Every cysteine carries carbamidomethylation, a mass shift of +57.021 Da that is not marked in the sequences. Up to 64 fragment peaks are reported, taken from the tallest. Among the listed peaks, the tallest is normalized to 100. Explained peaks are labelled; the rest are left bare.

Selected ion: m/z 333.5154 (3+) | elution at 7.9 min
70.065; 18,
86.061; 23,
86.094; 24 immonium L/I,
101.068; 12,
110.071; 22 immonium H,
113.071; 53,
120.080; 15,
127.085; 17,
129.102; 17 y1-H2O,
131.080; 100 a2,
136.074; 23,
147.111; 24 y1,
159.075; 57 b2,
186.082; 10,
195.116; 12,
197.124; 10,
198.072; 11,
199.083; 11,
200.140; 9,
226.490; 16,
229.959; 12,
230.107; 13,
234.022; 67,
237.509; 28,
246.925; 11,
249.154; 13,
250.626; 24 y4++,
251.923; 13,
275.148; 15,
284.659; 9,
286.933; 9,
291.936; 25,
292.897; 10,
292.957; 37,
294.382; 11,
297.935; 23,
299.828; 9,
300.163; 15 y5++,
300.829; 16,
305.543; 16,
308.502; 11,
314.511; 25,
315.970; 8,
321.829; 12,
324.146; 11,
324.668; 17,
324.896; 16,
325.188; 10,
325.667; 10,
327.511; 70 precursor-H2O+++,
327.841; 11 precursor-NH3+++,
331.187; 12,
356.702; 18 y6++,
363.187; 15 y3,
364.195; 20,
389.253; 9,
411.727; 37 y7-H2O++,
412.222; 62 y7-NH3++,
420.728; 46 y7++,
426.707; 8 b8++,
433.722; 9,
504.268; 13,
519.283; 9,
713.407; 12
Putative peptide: GTQLVHSEK
Reliability: probable, 95%
Mods: none
Elemental formula: C42H71N13O15
Calculated mass: 997.5193 Da
Backbone bonds with an ion: 6 of 8
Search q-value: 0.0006
Protein match: glutathione transferase (L484_009076, W9QLQ7)
Location: 127-135
Order taken from the database: G1-T2, S7-E8

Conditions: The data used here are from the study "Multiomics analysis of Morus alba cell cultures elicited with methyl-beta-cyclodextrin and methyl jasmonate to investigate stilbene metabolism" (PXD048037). Sampled organism(s): Morus alba. Recorded for this sample: material: suspension culture cells; extract: total protein, phenol extraction, tryptic digest. Proteins were proteolysed with trypsin. Which instrument and fragmentation? 6550 iFunnel Q-TOF LC/MS and CID.